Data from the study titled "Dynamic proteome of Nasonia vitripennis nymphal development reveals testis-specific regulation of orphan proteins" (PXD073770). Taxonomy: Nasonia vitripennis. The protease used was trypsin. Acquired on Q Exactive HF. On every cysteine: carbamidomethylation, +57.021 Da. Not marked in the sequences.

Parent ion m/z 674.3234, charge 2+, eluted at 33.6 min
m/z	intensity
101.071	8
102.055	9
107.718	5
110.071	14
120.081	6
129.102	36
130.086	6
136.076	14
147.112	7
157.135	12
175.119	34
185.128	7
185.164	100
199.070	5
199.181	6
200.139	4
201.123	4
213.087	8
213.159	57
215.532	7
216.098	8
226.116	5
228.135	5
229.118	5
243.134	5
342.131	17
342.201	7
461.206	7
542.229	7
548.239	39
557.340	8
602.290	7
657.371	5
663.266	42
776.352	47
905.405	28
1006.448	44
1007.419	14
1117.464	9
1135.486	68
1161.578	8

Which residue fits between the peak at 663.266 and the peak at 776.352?
It works out to 113.086, which fits leucine or isoleucine (L/I) (residue mass 113.084).

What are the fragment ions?
175.119: y1, 461.206: y4, 548.239: y5, 663.266: y6, 776.352: y7, 905.405: y8, 1006.448: y9, 1135.486: y10, 213.159: b2, 342.201: b3, 1117.464: y10-H2O, 185.164: a2, 201.123: internal VE-CO, 229.118: internal VE, 243.134: internal EL, 102.055: E immonium

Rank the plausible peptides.
LVETELDSNGDR, probability 99%

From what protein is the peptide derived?
Lysophospholipid acyltransferase 5 (A0A7M7G6K0), residues 199 to 210.

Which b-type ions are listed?
b2 and b3.

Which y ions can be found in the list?
y1, y4, y5, y6, y7, y8, y9 and y10.